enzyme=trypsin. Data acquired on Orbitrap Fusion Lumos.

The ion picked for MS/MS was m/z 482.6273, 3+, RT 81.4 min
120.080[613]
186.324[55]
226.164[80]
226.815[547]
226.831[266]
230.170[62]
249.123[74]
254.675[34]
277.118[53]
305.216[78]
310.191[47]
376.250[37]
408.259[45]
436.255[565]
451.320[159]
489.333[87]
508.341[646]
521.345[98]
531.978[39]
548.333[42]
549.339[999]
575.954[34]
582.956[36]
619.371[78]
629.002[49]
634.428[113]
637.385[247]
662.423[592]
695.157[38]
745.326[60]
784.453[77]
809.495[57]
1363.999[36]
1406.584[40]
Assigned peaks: b2 at 549.339; y2 at 508.341; immonium F at 120.080; b3 at 662.423; b1 at 436.255; y3 at 637.385; y1 at 451.320; a3 at 634.428; a2 at 521.345; y1^2 at 226.164; cleaved tag at 305.216; y3-H2O at 619.371; y4 at 784.453; FE-CO internal at 249.123; b4 at 809.495; FE internal at 277.118; y3-H2O^2 at 310.191; a1 at 408.259; y2^2 at 254.675
Possible sequences: {"[TMTpro]-MLIFEGK[TMTpro]": "99%"}
Formula: C55[13C]14H114N10[15N]4O16S
Error: -0.6 ppm
Intensity explained: 77%
Backbone bonds with an ion: 6 of 6
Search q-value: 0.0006
Order taken from the database: none